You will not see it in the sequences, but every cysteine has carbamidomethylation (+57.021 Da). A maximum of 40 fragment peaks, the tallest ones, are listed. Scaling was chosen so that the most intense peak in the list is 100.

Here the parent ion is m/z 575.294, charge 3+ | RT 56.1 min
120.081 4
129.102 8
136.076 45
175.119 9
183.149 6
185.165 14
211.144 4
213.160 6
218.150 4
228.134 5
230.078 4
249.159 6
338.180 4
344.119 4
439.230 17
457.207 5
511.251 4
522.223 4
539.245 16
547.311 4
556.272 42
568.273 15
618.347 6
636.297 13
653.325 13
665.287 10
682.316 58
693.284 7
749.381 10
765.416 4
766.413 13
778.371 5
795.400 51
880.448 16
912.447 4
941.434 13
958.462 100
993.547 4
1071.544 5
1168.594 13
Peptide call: VLDNNPLYLNETYR
Assignment confidence: confident, 99%
Modifications: none | Calculated mass: 1722.8577 Da | Intensity explained: 88% | Bond coverage: 10 of 13 | Protein: UBC core domain-containing protein (SMACR_04618, A0A8S9A4Y1) | Protein positions: 42-55 | Measured neutral mass: 1722.860 Da | Residues whose order the peaks leave open: V1-L2, D3-N5
Annotation: 136.076 (immonium Y), 175.119 (y1), 183.149 (internal PL-CO), 185.165 (a2), 211.144 (internal PL), 213.160 (b2), 228.134 (internal LN), 230.078 (internal DN), 338.180 (y2), 344.119 (internal DNN), 439.230 (y3), 457.207 (internal LDNN), 539.245 (b5-NH3), 556.272 (b5), 568.273 (y4), 636.297 (b6-NH3), 653.325 (b6), 665.287 (y5-NH3), 682.316 (y5), 749.381 (b7-NH3), 766.413 (b7), 778.371 (y6-NH3), 795.400 (y6), 912.447 (b8-NH3), 941.434 (y7-NH3), 958.462 (y7), 1071.544 (y8), 1168.594 (y9)

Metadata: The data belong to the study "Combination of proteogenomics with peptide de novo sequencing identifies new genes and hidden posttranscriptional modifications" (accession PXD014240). Taxon: Sordaria macrospora. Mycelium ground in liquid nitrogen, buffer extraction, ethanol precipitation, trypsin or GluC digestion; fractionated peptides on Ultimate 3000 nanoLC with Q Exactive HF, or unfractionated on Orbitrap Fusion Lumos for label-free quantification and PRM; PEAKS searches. Experimental condition: strain: R19027 (wild type); genotype: wild type; genome: PRJNA391581; material: mycelium; time: 7 days; medium: BMM liquid medium; method: trypsin digestion, pH 8. The digest was prepared with trypsin.